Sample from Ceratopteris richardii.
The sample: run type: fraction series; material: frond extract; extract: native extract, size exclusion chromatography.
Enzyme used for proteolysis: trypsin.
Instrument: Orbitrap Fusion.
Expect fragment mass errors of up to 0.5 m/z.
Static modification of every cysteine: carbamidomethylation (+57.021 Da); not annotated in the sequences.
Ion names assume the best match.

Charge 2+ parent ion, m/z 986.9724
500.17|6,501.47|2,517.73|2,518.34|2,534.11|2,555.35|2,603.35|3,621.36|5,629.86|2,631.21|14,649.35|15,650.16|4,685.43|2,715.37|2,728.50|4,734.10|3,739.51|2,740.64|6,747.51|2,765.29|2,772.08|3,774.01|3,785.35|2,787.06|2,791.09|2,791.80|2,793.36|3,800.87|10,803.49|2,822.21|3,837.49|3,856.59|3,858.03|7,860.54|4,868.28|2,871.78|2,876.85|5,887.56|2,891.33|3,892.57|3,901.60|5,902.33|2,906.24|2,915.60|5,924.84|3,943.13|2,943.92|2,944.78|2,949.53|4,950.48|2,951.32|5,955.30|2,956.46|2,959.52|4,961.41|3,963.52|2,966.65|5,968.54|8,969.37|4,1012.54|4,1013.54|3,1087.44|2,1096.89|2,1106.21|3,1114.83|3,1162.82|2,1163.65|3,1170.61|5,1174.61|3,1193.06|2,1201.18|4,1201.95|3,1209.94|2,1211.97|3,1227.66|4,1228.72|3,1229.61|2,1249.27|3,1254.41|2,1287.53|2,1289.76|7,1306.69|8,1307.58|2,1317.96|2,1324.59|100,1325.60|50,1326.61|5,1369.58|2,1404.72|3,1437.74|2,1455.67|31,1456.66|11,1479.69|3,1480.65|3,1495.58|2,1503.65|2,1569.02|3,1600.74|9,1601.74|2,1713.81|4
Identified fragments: y5 at 715.37, y7 +EA at 915.60, y8 +P at 1012.54, y10 +GT at 1170.61, y11 +G at 1227.66, y12 +P at 1324.59, y13 +M at 1455.67, b5 at 518.34, b6 +M at 649.35, b9 +PGG at 860.54, b10 +T at 961.41, b16 at 1713.81, y12-H2O at 1306.69, y13-H2O at 1437.74, b6-H2O at 631.21, b8-H2O at 785.35, a6 at 621.36, b6 isotope at 650.16, y8 isotope at 1013.54, y11 isotope at 1228.72, y12 isotope at 1325.60, y13 isotope at 1456.66
Candidate: YGPSLMPGGTPEAYEYIK 0.99
Calculated monoisotopic mass: 1971.9288 Da | Explained intensity: 54% | Bonds covered: 9 of 17 | Protein: 6-phosphogluconate dehydrogenase, decarboxylating (KP509_25G061600, A0A8T2RTT1) | Residues: 142-159 | Organism: Ceratopteris richardii